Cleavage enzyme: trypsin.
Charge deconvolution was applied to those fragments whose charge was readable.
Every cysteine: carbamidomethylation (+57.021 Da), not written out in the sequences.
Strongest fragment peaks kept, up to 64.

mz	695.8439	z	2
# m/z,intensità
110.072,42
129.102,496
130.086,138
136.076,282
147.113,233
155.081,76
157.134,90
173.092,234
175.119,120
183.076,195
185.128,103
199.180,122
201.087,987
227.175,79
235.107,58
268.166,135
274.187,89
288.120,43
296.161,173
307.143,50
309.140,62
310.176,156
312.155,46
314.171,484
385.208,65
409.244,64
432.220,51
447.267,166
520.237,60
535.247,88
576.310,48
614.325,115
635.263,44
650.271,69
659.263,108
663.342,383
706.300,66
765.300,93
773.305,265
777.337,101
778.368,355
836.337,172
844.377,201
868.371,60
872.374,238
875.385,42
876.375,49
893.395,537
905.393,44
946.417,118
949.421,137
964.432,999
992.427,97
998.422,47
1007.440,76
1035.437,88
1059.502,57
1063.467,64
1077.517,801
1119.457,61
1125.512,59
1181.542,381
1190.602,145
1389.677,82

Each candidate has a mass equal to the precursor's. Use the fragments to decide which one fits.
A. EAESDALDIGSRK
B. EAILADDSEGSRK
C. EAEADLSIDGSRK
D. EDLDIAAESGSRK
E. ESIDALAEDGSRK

Answer: B

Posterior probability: 0.99
Peaks accounted for:
m/z 147.113: y1
m/z 447.267: y4
m/z 576.310: y5
m/z 663.342: y6
m/z 778.368: y7
m/z 893.395: y8
m/z 964.432: y9
m/z 1077.517: y10
m/z 1190.602: y11
m/z 201.087: b2
m/z 314.171: b3
m/z 129.102: y1-H2O
m/z 130.086: y1-NH3
m/z 875.385: y8-H2O
m/z 876.375: y8-NH3
m/z 946.417: y9-H2O
m/z 1059.502: y10-H2O
m/z 183.076: b2-H2O
m/z 296.161: b3-H2O
m/z 409.244: b4-H2O
m/z 173.092: a2
m/z 157.134: int. AI-CO
m/z 185.128: int. AI
m/z 199.180: int. IL-CO
m/z 227.175: int. IL